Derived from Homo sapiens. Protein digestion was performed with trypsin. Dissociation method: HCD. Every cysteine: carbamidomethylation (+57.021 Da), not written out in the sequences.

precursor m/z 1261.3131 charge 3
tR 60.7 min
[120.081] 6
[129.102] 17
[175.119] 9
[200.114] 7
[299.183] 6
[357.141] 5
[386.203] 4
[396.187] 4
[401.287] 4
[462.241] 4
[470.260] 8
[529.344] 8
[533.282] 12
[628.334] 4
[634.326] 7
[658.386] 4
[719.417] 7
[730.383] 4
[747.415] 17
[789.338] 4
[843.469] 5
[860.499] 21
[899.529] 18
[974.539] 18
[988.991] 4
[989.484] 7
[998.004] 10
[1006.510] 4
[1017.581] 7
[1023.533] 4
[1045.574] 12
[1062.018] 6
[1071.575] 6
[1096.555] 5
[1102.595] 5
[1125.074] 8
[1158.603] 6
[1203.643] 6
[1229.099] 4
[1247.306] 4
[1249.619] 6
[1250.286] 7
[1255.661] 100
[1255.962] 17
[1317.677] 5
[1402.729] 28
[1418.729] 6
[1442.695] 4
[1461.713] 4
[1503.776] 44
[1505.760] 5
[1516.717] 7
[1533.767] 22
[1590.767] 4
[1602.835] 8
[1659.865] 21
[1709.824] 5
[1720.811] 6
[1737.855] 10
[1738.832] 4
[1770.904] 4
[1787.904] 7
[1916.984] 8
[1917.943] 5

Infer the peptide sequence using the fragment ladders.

The precursor is at m/z 1261.3131, its charge is 3+, and its neutral mass is 3780.917 Da.

y-ion ladder, read starting at the C-terminus, from H2O plus a proton (19.018):
y1 175.119: +156.101 = R
y3 401.287: +226.168 = perhaps L/I + L/I
y4 529.344: +128.057 = Q
y5 658.386: +129.042 = E
y7 899.529: +241.143 = a gap that could be L/I + Q
y9 1071.575: +172.046 = a gap that could be D + G
y10 1158.603: +87.028 = S
y11 1255.661: +97.058 = P
y12 1402.729: +147.068 = F
y13 1503.776: +101.047 = T
y14 1602.835: +99.059 = V
y15 1659.865: +57.030 = G
y16 1787.904: +128.039 = Q
From the last y ion up to MH+: 1994.02 = an open gap

b series, read from the N-terminus, starting from a proton (1.007):
b? 200.114: +199.107 = a gap that could be A + Q
b? 299.183: +99.069 = V
b? 462.241: +163.058 = Y
b? 533.282: +71.041 = A
b? 634.326: +101.044 = T
b? 747.415: +113.089 = L/I
b? 860.499: +113.084 = L/I
b? 974.539: +114.040 = N
b? 1045.574: +71.035 = A
b? 1102.595: +57.021 = G
b? 1203.643: +101.048 = T
b? 1317.677: +114.034 = N
b? 1418.729: +101.052 = T
b? 1533.767: +115.038 = D
b? 1737.855: +204.088 = a gap that could be F + G

Between the cleavages of b 1737.855 and y 1787.904, by the precursor mass: 257.17 = an open gap

These steps get as far as [199.107 Da]VYATLLNAGTNTD[204.088 Da][257.17 Da]QGVTFPS[172.046 Da][241.143 Da]EQ[226.168 Da]R, leaving the gaps open. Read L as L or I.

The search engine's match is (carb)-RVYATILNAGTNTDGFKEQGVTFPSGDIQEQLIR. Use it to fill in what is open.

- (carb)-R: calculated 199.107, observed 199.107
- GF: calculated 204.090, observed 204.088
- KE: calculated 257.138, observed 257.17
- GD: calculated 172.048, observed 172.046
- IQ: calculated 241.143, observed 241.143
- LI: calculated 226.168, observed 226.168
Whole peptide: calculated 3780.907 Da, measured 3780.917.

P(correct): 99%
Peak identities: 120.08 = imm F, 175.12 = y1, 200.11 = b1, 299.18 = b2, 357.14 = PSGD internal, 386.20 = KEQ internal, 401.29 = y3, 462.24 = b3, 529.34 = y4, 533.28 = b4, 628.33 = y11^2+, 634.33 = b5, 658.39 = y5, 719.42 = a6, 730.38 = b6-17, 747.42 = b6, 843.47 = b7-17, 860.50 = b7, 899.53 = y7, 974.54 = b8, 988.99 = b18-18^2+, 989.48 = b18-17^2+, 998.00 = b18^2+, 1017.58 = a9, 1045.57 = b9, 1062.02 = b19^2+, 1071.58 = y9, 1096.56 = y19^2+, 1102.60 = b10, 1125.07 = y20^2+, 1158.60 = y10, 1203.64 = b11, 1255.66 = y11, 1317.68 = b12, 1402.73 = y12, 1418.73 = b13, 1461.71 = y27^2+, 1503.78 = y13, 1505.76 = a14, 1516.72 = b14-17, 1533.77 = b14, 1590.77 = b15, 1602.84 = y14, 1659.87 = y15, 1720.81 = b16-17, 1737.86 = b16, 1738.83 = b32-18^2+, 1770.90 = y16-17, 1787.90 = y16, 1916.98 = y17